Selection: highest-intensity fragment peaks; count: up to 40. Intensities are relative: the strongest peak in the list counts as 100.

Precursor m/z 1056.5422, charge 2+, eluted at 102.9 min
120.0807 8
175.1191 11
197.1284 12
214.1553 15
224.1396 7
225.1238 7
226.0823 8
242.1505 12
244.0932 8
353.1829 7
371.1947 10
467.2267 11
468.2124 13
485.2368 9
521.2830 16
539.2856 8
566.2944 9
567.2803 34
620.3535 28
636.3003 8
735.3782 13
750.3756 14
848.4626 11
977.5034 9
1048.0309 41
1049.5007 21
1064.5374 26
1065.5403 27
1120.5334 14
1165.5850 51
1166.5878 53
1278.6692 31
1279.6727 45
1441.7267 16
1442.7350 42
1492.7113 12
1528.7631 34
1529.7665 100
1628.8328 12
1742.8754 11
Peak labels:
  175.1191 y1+
  521.2830 y4+
  620.3535 y5+
  735.3782 y6+
  848.4626 y7+
  977.5034 y8+
  1064.5374 y9+
  1165.5850 y10+
  1278.6692 y11+
  1441.7267 y12+
  1528.7631 y13+
  242.1505 b2+
  371.1947 b3+
  485.2368 b4+
  1492.7113 b13+
  224.1396 b2-H2O+
  225.1238 b2-NH3+
  353.1829 b3-H2O+
  467.2267 b4-H2O+
  468.2124 b4-NH3+
  566.2944 b5-H2O+
  567.2803 b5-NH3+
  214.1553 a2+
  226.0823 internal EN-H2O
  244.0932 internal EN
  120.0807 immonium F
  1065.5403 y9+ 13C
  1166.5878 y10+ 13C
  1279.6727 y11+ 13C
Putative peptide: QLENVSYLTSELDVFQAR
Estimated confidence: 90%
Lower-ranked matches: none
Elemental formula: C93H146N24O32
Precursor error: +7.7 ppm
Share of listed intensity explained: 66%
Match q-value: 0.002
Source protein: Uncharacterized protein (KIW84_074098, A0A9D4VSV0)
Order not fixed by the main ion series: Q1-L2, F15-A17

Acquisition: organism=Lathyrus oleraceus. enzyme=trypsin. Tandem mass spectra were obtained on Orbitrap Eclipse.